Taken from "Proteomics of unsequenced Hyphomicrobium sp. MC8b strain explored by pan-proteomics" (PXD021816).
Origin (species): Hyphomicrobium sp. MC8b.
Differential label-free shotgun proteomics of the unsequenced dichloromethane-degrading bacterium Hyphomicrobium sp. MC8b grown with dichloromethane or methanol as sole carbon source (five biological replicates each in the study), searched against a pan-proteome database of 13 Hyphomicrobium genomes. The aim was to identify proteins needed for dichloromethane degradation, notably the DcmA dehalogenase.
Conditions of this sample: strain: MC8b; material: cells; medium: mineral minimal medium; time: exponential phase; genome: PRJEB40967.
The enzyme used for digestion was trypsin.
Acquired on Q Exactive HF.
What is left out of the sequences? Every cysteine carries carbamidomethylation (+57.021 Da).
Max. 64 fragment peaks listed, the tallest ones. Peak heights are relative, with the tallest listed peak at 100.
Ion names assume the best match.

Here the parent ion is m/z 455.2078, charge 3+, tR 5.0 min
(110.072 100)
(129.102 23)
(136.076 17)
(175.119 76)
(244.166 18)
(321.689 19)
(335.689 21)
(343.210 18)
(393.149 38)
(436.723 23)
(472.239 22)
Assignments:
175.119,y1+
343.210,y3+
335.689,y6++
436.723,y8++
472.239,y9++
110.072,H immonium
Ranked matches:
  (pyro)-QGDHASDRGNPAR - 0.90
Modifications: cyclisation to pyroglutamate on the N-terminus | Elemental formula: C53H82N22O21 | Calculated monoisotopic mass: 1362.6025 Da | Intensity explained: 70% | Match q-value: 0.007 | Precursor neutral mass: 1362.602 Da